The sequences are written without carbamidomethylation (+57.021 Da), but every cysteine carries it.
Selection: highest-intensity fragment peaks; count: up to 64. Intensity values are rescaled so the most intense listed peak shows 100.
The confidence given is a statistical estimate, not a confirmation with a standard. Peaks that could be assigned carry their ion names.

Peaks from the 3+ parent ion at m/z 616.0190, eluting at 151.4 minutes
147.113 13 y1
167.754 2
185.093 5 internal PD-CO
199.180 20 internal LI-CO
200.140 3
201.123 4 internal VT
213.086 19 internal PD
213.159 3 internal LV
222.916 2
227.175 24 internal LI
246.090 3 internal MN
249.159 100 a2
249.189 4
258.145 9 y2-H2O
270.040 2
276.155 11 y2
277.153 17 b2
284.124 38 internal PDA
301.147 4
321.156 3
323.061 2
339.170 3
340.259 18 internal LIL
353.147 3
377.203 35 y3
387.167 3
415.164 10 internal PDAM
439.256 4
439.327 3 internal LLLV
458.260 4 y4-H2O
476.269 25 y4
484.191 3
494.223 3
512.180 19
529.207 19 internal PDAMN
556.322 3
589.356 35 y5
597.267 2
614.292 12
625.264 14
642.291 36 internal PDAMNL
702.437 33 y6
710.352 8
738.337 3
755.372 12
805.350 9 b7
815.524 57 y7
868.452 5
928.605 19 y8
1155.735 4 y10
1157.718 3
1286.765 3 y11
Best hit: YIPDAMNLILLLVTEK
Est. probability: 0.99
Intensity explained: 82%; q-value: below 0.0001; Protein's organism: Homo sapiens; Residues the ladder does not order: Y1-I2, P3-A5

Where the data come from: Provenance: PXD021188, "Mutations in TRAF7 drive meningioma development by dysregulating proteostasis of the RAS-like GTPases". The biological source of the sample is Homo sapiens. Proteins were subjected to digestion with trypsin. Measurements were performed with Q Exactive HF as the instrument.